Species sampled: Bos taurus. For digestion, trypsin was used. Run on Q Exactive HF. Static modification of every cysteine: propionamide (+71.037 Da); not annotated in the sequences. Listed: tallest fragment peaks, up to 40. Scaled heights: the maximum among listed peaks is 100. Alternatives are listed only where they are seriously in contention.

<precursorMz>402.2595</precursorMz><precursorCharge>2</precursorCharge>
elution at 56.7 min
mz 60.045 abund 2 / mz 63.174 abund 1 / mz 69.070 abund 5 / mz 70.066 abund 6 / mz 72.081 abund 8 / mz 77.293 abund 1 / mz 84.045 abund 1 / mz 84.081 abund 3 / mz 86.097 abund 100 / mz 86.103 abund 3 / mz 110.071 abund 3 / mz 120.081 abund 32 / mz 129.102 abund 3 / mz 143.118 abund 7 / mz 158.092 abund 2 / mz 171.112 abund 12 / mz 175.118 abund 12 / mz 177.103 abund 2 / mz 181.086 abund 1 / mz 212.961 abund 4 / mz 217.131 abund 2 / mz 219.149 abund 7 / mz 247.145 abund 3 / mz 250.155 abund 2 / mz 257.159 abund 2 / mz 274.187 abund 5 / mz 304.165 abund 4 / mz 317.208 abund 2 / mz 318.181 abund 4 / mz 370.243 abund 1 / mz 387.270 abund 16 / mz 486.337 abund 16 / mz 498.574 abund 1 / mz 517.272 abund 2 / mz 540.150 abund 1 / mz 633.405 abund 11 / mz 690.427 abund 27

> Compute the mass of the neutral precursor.
802.504 Da [(m/z − 1.00728) × 2].

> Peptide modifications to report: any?
No, nothing to report.

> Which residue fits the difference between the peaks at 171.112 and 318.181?
Here the gap is 147.069, a match for phenylalanine (F) with its residue mass of 147.068.

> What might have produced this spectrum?
IGFVIVR, 99%

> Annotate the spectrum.
immonium V: 72.081
immonium L/I: 86.097
immonium F: 120.081
a2: 143.118
y1-NH3: 158.092
b2: 171.112
y1: 175.118
internal-FV-CO: 219.149
internal-FV: 247.145
y2-NH3: 257.159
y2: 274.187
internal-GFV: 304.165
y5^2: 317.208
b3: 318.181
y3-NH3: 370.243
y3: 387.270
y4: 486.337
y5: 633.405
y6: 690.427

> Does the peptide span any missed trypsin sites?
Zero missed sites.

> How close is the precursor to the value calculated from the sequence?
Since the calculated m/z is 402.2605, the error works out to -2.6 ppm.

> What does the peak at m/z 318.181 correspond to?
The m/z 318.181 peak is b3, meaning the first 3 residues (IGF), charge 1+.

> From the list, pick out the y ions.
y1, y2, y3, y4, y5 and y6.